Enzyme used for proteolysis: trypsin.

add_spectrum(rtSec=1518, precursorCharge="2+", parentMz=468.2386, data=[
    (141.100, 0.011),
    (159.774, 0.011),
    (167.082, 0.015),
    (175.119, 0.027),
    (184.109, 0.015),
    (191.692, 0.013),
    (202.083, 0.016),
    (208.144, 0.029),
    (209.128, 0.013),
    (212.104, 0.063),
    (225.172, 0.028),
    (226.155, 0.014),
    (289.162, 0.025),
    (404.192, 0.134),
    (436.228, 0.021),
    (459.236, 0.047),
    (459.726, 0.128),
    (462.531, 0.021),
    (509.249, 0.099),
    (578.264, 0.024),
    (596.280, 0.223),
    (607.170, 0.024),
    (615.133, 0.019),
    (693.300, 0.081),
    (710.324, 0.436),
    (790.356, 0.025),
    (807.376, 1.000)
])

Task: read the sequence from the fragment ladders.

The precursor's neutral mass is 934.463 Da, given m/z 468.2386 and charge 2+.

y ladder, read from the C-terminal end, beginning with water plus a proton (19.018):
y1 175.119: +156.101 = R
y ion 289.162: +114.043 = possibly N, or G + G
y ion 509.249: +220.087 = a mass that would fit G + Y
y ion 596.280: +87.031 = S
y ion 710.324: +114.044 = N
y ion 807.376: +97.052 = P
Subtracting the last y ion from MH+: 128.09 = K

Sequence with mass gaps: KPNS{220.087}{114.043}R.

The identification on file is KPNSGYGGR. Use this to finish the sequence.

220.087 Da is GY, whose residues add up to 220.085.
114.043 Da is GG, whose residues add up to 114.043.
Whole peptide: calculated 934.462 Da, measured 934.463.

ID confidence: very high, 99%
Fragment assignments:
y1: 175.12
y3: 289.16
y5: 509.25
y6: 596.28
y7: 710.32
y8: 807.38
y8^2+: 404.19
b2: 226.16
y6-H2O: 578.26
y7-NH3: 693.30
y8-NH3: 790.36
b2-H2O: 208.14
b2-NH3: 209.13
prec-H2O^2+: 459.24
prec-NH3^2+: 459.73
internal PN-CO: 184.11
internal NS: 202.08
internal PN: 212.10